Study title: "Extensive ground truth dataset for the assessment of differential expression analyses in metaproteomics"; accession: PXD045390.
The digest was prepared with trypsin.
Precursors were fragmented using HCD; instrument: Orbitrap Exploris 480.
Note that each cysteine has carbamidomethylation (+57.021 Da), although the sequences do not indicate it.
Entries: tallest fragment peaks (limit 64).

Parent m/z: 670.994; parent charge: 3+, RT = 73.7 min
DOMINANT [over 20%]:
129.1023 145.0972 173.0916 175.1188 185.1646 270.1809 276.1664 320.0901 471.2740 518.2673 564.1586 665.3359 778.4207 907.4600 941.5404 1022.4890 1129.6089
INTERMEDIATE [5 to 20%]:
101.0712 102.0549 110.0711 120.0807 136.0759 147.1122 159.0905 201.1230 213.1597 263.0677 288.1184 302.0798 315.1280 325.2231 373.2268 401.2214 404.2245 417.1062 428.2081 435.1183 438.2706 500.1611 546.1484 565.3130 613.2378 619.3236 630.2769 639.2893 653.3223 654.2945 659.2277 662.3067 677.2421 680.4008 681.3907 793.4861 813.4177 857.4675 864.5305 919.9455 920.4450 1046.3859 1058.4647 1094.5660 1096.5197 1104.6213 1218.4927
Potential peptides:
1) TADVDHDYETAIELYKK [good]
Mods: none | Intensity explained: 19% | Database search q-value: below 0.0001 | Measured neutral mass: 2009.960 Da | Residues the ladder does not order: T1-A2, V4-E9, E13-L14, Y15-K16
Peak assignments:
ion	m/z
imm. E	102.0549
imm. H	110.0711
y1-H2O	129.1023
imm. Y	136.0759
a2	145.0972
y1	147.1122
b2	173.0916
b3	288.1184
y3	438.2706
y5	680.4008
y6	793.4861
y7	864.5305
y15++	919.9455
y15++ isotope	920.4450
b9	1046.3859
b11	1218.4927
Further peaks fit a co-eluting peptide: DGM(+15.99)DELFNQTR (2+, m/z 671.29): y1 175.1188, y2 276.1664, b3 320.0901, y3 404.2245, b4 435.1183, y4 518.2673, b5 564.1586, y5 665.3359, b6 677.2421, y6 778.4207, y7 907.4600, y8 1022.4890